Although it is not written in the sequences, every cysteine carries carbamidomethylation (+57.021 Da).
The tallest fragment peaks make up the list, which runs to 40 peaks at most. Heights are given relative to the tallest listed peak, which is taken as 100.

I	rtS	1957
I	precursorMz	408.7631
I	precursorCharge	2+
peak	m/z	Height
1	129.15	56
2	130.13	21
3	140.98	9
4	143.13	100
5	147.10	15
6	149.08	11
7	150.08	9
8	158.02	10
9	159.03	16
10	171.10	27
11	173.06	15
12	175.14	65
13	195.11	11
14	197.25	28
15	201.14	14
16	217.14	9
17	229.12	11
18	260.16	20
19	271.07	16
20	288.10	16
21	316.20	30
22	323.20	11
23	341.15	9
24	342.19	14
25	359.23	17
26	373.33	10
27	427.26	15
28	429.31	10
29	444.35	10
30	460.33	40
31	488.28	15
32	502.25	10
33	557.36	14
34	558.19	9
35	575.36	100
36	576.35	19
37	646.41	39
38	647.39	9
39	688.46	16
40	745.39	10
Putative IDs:
1. KISDLLK (99%)
Modifications: none | Elemental formula: C37H69N9O11 | Calculated mass: 815.5117 Da | Share of listed intensity explained: 33% | Bonds covered: 6 of 6 | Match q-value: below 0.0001 | Protein's organism: Mycolicibacterium smegmatis | Precursor neutral mass: 815.512 Da | Stretches of unproven order: none
Peaks accounted for: 129.15 = y1-H2O; 147.10 = y1; 260.16 = y2; 373.33 = y3; 427.26 = b4-NH3; 444.35 = b4; 488.28 = y4; 557.36 = b5; 575.36 = y5; 576.35 = y5 isotope; 688.46 = y6

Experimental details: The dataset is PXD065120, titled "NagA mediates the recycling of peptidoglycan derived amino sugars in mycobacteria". The sample was sourced from Mycolicibacterium smegmatis. Sample conditions: material: whole cells; medium: Middlebrook 7H9; time: mid-exponential phase (OD600 0.8); genotype: nagA deletion mutant. Proteolysis: trypsin. Instrument of acquisition: Orbitrap Fusion. Fragment tolerance: 0.5 m/z.